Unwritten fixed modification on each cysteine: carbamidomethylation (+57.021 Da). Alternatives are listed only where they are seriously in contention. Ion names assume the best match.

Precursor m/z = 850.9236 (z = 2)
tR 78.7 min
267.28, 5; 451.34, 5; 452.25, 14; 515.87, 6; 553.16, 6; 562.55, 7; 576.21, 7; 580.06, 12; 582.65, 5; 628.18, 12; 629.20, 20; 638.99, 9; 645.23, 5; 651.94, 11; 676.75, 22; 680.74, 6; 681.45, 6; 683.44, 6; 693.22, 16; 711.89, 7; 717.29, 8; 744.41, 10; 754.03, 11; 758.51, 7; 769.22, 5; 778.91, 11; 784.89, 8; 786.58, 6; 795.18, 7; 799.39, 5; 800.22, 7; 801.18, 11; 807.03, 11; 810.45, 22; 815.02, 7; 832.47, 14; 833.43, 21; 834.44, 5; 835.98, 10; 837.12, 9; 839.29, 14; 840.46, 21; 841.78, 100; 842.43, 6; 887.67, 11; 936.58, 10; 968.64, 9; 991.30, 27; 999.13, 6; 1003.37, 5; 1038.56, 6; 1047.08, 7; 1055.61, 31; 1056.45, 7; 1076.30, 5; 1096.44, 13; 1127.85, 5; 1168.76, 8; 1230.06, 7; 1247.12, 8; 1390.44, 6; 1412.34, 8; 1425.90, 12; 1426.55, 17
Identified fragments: 841.78 [p-H2O++]; 1055.61 [y9+]; 991.30 [b8-NH3+]; 833.43 [a7+]; 840.46 [y7+]; 629.20 [b5-NH3+]; 693.22 [y6+]; 452.25 [y4+]; 580.06 [y5+]; 1425.90 [y12+]; 628.18 [b5-H2O+]; 968.64 [y8+]; 1168.76 [y10+]; 1056.45 [y9+ 13C]; 1038.56 [y9-NH3+]
Peptide candidates:
1) QM(ox)EQISQFLQAAER(+6) [99%]
Theoretical neutral mass: 1699.8295 Da
Mass error: +1.8 ppm
Matched intensity: 43%
Bond coverage: 8 of 13
Protein: Transgelin-2 (Tagln2, Q9WVA4)
Organism: Mus musculus

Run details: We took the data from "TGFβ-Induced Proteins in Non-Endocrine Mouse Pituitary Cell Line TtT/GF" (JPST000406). The sample derives from Mus musculus. Sample details: strain: TtT/GF; material: cultured cells; silac mix: vehicle (light) and TGFβ (heavy); fraction: fraction 4. Digest: trypsin. Spectra were acquired on LTQ Orbitrap. The fragment scans are low resolution (about ±0.5 m/z).